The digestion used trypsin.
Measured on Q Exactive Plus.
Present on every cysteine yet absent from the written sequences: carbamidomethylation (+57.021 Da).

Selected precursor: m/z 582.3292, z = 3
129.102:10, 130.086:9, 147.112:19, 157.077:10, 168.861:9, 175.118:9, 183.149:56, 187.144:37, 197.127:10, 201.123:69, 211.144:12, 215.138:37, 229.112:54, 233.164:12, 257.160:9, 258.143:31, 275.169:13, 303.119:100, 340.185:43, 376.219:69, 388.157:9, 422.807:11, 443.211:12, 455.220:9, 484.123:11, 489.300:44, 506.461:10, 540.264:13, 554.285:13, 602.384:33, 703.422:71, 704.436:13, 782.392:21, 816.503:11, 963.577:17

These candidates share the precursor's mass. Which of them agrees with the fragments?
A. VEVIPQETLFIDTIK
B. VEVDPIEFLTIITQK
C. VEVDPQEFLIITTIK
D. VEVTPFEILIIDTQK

B, namely VEVDPIEFLTIITQK. Matched b and y ion counts: 1 for A, 11 for B, 3 for C and 3 for D.

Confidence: 0.99
Peak identities: {"y1": 147.11, "y2": 275.17, "y3": 376.22, "y4": 489.30, "y5": 602.38, "y6": 703.42, "y7": 816.50, "y8": 963.58, "b4": 443.21, "b5": 540.26, "b7": 782.39, "y1-H2O": 129.10, "y1-NH3": 130.09, "y2-H2O": 257.16, "y2-NH3": 258.14, "a2": 201.12, "internal PI-CO": 183.15, "internal LT-CO": 187.14, "internal LT-H2O": 197.13, "internal PI": 211.14, "internal LT": 215.14, "internal PIE": 340.19}